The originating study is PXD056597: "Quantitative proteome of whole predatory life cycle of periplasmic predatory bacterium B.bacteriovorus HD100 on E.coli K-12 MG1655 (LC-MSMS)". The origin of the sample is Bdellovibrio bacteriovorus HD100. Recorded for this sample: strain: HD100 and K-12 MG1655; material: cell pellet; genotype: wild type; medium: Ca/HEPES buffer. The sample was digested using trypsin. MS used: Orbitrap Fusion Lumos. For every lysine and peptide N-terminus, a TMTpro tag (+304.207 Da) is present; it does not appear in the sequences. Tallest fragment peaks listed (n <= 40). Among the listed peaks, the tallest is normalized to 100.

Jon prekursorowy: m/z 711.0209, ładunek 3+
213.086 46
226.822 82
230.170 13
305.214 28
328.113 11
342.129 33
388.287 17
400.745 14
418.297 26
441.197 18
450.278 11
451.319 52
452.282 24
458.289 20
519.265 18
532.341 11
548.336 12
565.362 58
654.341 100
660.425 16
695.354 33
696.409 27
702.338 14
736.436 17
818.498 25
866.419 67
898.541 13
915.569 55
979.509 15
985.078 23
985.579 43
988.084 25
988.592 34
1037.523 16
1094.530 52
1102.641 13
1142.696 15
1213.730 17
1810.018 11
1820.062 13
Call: FSDPDLDPDEMNK
Est. probability: 0.99
Next best: n/a
Modified residues: only the fixed ones; Formula: C80[13C]14H145N17[15N]4O32S; Mass error: -1.3 ppm; Bond coverage: 7 of 12; Taxon: Bdellovibrio bacteriovorus; Order taken from the database: S2-D3, P4-D5, P8-M11
Identified fragments:
451.319  y1
565.362  y2
1037.523  y6
519.265  y6^2
452.282  b1
654.341  b3
866.419  b5
979.509  b6
1094.530  b7
548.336  y2-NH3
328.113  DPD internal
342.129  PDE internal
441.197  DPDL internal
305.214  intact tag
Apparently also in the isolation window: ILEGTVANLPPKGGR (3+), giving b3 660.425, b5 818.498, y6 915.569, b7 988.592, b8 1102.641, y8 1142.696, y9 1213.730